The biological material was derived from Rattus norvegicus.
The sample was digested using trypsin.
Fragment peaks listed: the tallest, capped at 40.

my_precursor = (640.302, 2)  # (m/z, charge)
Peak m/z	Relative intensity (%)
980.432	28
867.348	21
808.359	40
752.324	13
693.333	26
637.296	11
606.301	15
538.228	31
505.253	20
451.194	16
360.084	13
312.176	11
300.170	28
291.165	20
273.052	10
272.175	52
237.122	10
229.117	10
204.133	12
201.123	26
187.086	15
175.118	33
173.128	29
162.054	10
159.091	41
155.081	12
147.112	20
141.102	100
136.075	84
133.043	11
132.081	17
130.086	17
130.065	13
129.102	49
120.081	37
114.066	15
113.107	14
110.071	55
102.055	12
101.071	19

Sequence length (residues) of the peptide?
The peptide has 11 residues.

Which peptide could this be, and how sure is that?
IWLDDVSC[+57.0215]SGK (prob. 0.99)

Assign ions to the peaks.
129.102 (y1-H2O), 130.086 (y1-NH3), 133.043 (immonium C(cam)), 147.112 (y1), 159.091 (immonium W), 204.133 (y2), 272.175 (a2), 291.165 (y3), 300.170 (b2), 451.194 (y4), 538.228 (y5), 637.296 (y6), 752.324 (y7), 867.348 (y8), 980.432 (y9)

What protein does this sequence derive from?
Neurotrypsin (Prss12, G3V801), residues 334 to 344 (shared; other genes: 2).

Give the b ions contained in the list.
b2.